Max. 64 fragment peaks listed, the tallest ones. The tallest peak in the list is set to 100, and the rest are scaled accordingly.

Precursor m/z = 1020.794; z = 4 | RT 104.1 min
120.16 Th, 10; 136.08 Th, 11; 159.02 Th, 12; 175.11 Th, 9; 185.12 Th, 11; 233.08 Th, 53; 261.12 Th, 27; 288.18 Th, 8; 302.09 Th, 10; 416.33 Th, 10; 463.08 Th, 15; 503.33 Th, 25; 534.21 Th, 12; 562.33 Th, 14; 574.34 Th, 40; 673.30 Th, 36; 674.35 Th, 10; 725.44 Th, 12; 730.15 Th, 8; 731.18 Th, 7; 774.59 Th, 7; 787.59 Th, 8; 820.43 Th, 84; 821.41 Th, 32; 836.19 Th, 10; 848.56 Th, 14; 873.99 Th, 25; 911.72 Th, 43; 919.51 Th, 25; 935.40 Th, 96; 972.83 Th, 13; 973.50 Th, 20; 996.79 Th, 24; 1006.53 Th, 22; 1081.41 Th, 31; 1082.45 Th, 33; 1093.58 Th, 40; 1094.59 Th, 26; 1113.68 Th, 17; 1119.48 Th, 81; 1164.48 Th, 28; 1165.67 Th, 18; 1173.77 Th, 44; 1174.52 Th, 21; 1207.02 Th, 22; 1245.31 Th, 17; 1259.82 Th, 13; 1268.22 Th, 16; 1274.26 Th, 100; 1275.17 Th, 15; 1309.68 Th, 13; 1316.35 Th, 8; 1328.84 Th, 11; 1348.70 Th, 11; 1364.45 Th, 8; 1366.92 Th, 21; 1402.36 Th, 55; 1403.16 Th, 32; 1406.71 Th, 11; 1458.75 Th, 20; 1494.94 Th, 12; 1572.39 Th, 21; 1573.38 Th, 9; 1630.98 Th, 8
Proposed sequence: FLSDVYPDGFKGHTLTLSERNQLLAIASSVFVASQLR [very high, 99%]
Theoretical neutral mass: 4079.1480 Da
Explained intensity: 77%
Taxon: Mus musculus
Neutral mass: 4079.147 Da
Residues the ladder does not order: F1-L2, S3-D4, P7-K11, G12-Q22
Peak labels: y1 (175.11) | y2 (288.18) | y3 (416.33) | y4 (503.33) | y5 (574.34) | y6 (673.30) | y7 (820.43) | y8 (919.51) | y9 (1006.53) | y10 (1093.58) | y11 (1164.48) | y13 (1348.70) | y26²⁺ (1406.71) | y31³⁺ (1119.48) | y32³⁺ (1173.77) | y33³⁺ (1207.02) | y35³⁺ (1274.26) | b2 (261.12) | b4 (463.08) | b5 (562.33) | b6 (725.44) | b22³⁺ (836.19) | b23³⁺ (873.99) | b24²⁺ (1366.92) | b24³⁺ (911.72) | b25²⁺ (1402.36) | b25³⁺ (935.40) | b26²⁺ (1458.75) | b26³⁺ (972.83) | b27³⁺ (996.79) | b30²⁺ (1630.98) | a2 (233.08) | a5 (534.21) | y34³⁺ or b22-NH3²⁺ (1245.31) | y29²⁺ or b29-H2O²⁺ (1572.39) | immonium Y (136.08) | y6 13C (674.35) | y7 13C (821.41) | y10 13C (1094.59) | y11 13C (1165.67)

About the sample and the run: Proteins were subjected to digestion with trypsin. Instrument: Orbitrap Fusion (fragmentation by HCD). Low-resolution MS/MS; allow 0.5 m/z on fragment masses.